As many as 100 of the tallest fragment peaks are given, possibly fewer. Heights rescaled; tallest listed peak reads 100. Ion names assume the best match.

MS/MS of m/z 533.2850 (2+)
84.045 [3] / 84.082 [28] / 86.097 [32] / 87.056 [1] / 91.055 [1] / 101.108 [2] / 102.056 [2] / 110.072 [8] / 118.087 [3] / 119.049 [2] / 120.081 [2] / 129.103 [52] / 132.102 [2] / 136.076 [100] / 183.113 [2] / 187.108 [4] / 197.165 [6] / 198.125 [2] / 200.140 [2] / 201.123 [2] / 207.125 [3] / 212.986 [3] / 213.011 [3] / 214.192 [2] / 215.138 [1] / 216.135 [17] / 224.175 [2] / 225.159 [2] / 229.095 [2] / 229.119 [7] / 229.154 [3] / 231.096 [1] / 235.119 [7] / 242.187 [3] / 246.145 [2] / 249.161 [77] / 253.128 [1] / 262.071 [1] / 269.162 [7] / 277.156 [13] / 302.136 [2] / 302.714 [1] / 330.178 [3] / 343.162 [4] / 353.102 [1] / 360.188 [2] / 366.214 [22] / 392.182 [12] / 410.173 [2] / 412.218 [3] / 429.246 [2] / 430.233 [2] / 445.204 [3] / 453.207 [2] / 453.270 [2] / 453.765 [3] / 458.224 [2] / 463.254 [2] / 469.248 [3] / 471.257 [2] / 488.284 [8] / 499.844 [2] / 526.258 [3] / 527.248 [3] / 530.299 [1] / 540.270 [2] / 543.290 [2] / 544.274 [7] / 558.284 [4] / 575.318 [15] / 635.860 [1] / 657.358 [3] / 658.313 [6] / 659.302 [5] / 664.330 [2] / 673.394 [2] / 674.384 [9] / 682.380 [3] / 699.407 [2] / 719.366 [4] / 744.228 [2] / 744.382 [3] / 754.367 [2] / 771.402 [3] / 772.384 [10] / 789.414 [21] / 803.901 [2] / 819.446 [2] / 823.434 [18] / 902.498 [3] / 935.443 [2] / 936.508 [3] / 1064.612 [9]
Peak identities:
mz,ion
132.10,y1 +I
246.15,y2 +N
360.19,y3 +N
488.28,y4 +K
575.32,y5 +S
674.38,y6 +V
789.41,y7 +D
902.50,y8 +L
277.16,b2 +YL
392.18,b3 +D
229.12,y2-17
343.16,y3-17
471.26,y4-17
558.28,y5-17
657.36,y6-17
771.40,y7-18
772.38,y7-17
249.16,a2
187.11,internal VS
198.13,internal SK-18
216.14,internal SK
229.10,internal NN
302.14,internal DVS
330.18,internal SKN
429.25,internal VSKN
430.23,internal DVSK
84.08,imm. K-17
86.10,imm. L/I
87.06,imm. N
101.11,imm. K
136.08,imm. Y
Best hit: YLDVSKNNI
How sure: near certain
Other candidates: nothing close
Modified residues: none | Monoisotopic mass: 1064.5502 Da | Mass error: +4.9 ppm | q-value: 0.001 | Organism: Homo sapiens | Measured neutral mass: 1064.555 Da | Order not fixed by the main ion series: none

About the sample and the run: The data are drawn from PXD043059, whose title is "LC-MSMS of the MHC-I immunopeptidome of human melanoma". organism=Homo sapiens. Sample details: extract: MHC class I immunoprecipitated peptides. Peptides analyzed as is, no protease digest. The data come from orbitrap.